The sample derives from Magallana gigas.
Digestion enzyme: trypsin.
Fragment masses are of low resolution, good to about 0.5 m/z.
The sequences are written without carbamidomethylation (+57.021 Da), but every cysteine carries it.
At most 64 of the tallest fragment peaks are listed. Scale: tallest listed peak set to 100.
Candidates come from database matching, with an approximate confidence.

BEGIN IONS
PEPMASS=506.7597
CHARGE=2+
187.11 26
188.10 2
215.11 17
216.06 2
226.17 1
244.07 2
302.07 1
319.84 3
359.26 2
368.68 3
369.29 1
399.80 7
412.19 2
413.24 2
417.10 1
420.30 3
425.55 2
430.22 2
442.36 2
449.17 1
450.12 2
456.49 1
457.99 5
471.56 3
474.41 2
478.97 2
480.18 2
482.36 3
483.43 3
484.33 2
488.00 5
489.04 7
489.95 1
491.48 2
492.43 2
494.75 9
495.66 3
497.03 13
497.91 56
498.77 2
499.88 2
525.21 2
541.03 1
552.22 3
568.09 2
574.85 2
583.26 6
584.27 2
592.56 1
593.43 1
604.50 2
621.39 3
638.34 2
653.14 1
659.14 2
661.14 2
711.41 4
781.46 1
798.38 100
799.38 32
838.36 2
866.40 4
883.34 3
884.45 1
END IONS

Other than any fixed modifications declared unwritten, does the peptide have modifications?
Negative.

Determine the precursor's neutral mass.
With 1.00728 as the proton mass, (m/z − 1.00728) × 2 = 1011.505 Da.

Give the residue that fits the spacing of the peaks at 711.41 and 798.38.
Difference 86.97, in line with serine (S) (residue mass 87.03).

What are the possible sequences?
TISQYCIK (99%)

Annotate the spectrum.
* 798.38 = y6
* 497.91 = parent-H2O++
* 799.38 = y6 isotope
* 187.11 = a2
* 215.11 = b2
* 399.80 = y6++
* 583.26 = y4
* 866.40 = b7
* 711.41 = y5
* 420.30 = y3
* 430.22 = b4
* 584.27 = y4 isotope

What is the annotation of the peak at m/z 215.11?
It is b2 at m/z 215.11: the first 2 residues (TI), charge 1+.

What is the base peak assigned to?
The annotation at m/z 798.38 is y6, which stands for the last 6 residues (SQYCIK), charge 1+.

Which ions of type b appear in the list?
b2, b4 and b7.

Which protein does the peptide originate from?
Signal peptide, CUB and EGF-like domain-containing protein 3 (CGI_10020353, K1R890), residues 957 to 964; number of other genes with the same peptide: 2.